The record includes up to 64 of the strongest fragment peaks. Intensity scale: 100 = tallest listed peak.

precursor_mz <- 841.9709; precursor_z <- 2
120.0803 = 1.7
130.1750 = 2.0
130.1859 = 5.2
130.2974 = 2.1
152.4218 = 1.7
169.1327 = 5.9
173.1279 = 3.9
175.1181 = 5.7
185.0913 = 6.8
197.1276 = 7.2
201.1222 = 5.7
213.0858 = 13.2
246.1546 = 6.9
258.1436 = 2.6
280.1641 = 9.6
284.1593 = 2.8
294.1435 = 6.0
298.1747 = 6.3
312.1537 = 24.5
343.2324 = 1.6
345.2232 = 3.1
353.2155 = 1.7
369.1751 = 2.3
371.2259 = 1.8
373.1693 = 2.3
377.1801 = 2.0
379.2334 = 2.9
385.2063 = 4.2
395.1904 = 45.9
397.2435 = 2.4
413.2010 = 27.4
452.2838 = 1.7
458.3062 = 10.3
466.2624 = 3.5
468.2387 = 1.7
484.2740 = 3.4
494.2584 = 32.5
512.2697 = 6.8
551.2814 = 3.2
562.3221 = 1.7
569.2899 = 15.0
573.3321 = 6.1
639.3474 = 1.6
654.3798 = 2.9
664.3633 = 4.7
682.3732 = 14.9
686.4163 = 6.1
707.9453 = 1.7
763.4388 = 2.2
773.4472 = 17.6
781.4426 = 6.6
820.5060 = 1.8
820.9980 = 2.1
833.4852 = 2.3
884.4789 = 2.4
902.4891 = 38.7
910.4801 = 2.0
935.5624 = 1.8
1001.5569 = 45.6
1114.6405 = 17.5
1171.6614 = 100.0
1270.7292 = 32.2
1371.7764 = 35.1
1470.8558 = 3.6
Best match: DPVTVGLVESLDLVAR
Probability: 0.99
Formula: C74H127N19O25 | Theoretical neutral mass: 1681.9251 Da | Precursor mass error: +1.3 ppm | Explained intensity: 93% | Cleavages seen: 14 of 15 | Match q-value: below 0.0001 | Stretches of unproven order: D1-P2
Interpreted peaks:
169.1327,int. PV-28
173.1279,int. VT-28
175.1181,y1
185.0913,a2
197.1276,int. PV
201.1222,int. VT
213.0858,b2
246.1546,y2
258.1436,int. TVG
280.1641,int. PVT-18
284.1593,a3
294.1435,b3-18
298.1747,int. PVT
312.1537,b3
345.2232,y3
371.2259,int. TVGL
385.2063,a4
395.1904,b4-18
397.2435,int. PVTV
413.2010,b4
458.3062,y4
484.2740,a5
494.2584,b5-18
512.2697,b5
551.2814,b6-18
569.2899,b6
573.3321,y5
654.3798,a7
664.3633,b7-18
682.3732,b7
686.4163,y6
773.4472,y7
781.4426,b8
884.4789,y8-18
902.4891,y8
910.4801,b9
1001.5569,y9
1114.6405,y10
1171.6614,y11
1270.7292,y12
1371.7764,y13
1470.8558,y14

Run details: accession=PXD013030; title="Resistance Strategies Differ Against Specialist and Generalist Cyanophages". Cleavage enzyme: trypsin. Fragmentation by HCD; spectra measured on Q Exactive.